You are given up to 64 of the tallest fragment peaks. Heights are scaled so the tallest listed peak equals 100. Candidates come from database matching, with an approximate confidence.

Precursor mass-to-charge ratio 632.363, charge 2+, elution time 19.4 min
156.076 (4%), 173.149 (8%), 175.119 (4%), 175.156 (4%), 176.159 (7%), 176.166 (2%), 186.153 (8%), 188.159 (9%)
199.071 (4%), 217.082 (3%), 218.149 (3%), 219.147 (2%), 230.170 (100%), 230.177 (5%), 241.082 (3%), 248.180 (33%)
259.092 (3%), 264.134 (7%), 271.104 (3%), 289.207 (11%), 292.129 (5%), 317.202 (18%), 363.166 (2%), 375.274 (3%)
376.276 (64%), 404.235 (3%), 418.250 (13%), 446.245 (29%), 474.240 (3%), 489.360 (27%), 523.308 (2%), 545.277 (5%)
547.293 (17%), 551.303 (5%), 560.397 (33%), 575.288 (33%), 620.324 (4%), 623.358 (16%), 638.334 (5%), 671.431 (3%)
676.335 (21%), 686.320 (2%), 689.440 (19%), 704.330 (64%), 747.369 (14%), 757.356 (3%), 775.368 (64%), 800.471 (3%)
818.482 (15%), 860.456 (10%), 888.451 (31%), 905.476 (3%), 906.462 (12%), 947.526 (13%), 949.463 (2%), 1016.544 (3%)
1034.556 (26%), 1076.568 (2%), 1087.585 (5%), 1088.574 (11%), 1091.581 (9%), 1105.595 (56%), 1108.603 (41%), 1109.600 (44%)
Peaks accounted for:
- y_1 +K(+229.16), 376.276
- y_2 +L, 489.360
- y_3 +A, 560.397
- y_4 +E, 689.440
- y_5 +E, 818.482
- y_6 +E, 947.526
- b_1 +(+229.16)-S, 317.202
- b_2 +E, 446.245
- b_3 +E, 575.288
- b_4 +E, 704.330
- b_5 +A, 775.368
- b_6 +L, 888.451
- y_4-H2O, 671.431
- y_5-H2O, 800.471
- b_4-H2O, 686.320
- b_5-H2O, 757.356
- a_1, 289.207
- a_2, 418.250
- a_3, 547.293
- a_4, 676.335
- a_5, 747.369
- a_6, 860.456
- prec-H2O^2, 623.358
- internal EE-H2O, 241.082
- internal EE, 259.092
- whole tag, 230.170
Candidate peptides:
- (+229.16)-SEEEALK(+229.16) - 99%
Mods: a TMT 6/10/11-plex tag on the N-terminus and a TMT 6/10/11-plex tag on K7
Theoretical neutral mass: 1262.7124 Da
Matched intensity: 64%
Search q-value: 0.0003
Protein: Phosphatidylinositol 4,5-bisphosphate 3-kinase catalytic subunit beta isoform (Pik3cb, Q9Z1L0)
Precursor neutral mass: 1262.711 Da
Order not fixed by the main ion series: none

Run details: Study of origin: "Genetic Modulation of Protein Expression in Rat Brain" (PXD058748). The sample derives from Rattus norvegicus. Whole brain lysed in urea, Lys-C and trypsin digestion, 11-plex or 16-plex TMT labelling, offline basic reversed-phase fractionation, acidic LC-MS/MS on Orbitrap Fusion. The protease here was trypsin. MS instrument: Orbitrap Fusion | fragmentation: HCD.